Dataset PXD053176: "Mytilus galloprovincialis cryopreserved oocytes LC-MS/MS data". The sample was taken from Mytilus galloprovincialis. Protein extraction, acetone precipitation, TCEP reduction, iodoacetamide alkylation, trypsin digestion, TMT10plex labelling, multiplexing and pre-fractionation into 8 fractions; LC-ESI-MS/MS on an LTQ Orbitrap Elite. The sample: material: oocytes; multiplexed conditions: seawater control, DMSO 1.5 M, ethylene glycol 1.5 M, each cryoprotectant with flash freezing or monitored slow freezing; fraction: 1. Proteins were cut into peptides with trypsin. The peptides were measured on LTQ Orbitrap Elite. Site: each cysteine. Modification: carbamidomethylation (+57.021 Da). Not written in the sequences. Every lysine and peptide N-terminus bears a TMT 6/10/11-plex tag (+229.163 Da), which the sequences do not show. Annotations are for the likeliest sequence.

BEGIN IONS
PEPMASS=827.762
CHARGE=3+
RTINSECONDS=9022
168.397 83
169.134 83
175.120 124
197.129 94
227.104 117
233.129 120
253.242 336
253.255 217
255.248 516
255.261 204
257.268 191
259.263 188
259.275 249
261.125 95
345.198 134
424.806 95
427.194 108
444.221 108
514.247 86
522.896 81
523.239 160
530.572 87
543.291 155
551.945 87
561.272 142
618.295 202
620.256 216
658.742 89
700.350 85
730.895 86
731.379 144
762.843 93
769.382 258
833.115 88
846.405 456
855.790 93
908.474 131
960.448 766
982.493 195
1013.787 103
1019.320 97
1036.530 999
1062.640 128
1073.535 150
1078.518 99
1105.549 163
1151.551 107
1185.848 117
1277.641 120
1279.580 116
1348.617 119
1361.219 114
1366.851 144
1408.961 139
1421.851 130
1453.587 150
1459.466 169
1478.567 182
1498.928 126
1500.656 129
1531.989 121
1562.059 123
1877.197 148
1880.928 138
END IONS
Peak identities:
175.120 → y1
444.221 → y4
543.291 → y5
769.382 → y7
982.493 → y9
561.272 → b3
618.295 → b4
731.379 → b5
846.405 → b6
960.448 → b7
1073.535 → b8
427.194 → y4-NH3
1277.641 → y12-H2O
Potential peptides:
  ESDGIDNIIVVDNVPEVGPDR, 0.99
Elemental formula: C103[13C]4H174N27[15N]O39 | Monoisotopic mass: 2480.2598 Da | Cleavages seen: 11 of 20 | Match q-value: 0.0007 | Protein: Eukaryotic translation initiation factor 3 subunit B (MGAL_10B008945, A0A8B6GEQ8) | Location: 59-79 | Species: Mytilus galloprovincialis | Order taken from the database: E1-D3, I9-D12, N13-V14, P15-E16, G18-D20